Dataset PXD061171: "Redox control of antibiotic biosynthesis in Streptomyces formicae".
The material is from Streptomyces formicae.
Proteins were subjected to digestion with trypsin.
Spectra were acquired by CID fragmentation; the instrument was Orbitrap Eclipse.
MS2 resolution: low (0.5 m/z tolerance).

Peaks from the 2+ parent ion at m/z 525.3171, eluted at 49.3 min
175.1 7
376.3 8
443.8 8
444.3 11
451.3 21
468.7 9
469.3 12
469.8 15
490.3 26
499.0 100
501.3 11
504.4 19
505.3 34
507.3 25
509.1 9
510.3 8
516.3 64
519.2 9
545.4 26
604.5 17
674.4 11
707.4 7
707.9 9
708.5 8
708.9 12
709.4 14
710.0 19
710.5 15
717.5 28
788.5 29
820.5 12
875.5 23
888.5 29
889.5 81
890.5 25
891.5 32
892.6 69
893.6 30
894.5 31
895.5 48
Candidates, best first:
- (+304.21)-AEVLASR (confidence 0.70)
- (+304.21)-AEVLTGR (confidence 0.30)
Peak identities (first sequence): 175.1 (y1); 376.3 (b1); 505.3 (b2); 516.3 (precursor-H2O^2); 545.4 (y5); 604.5 (b3); 674.4 (y6); 717.5 (b4); 788.5 (b5); 875.5 (b6)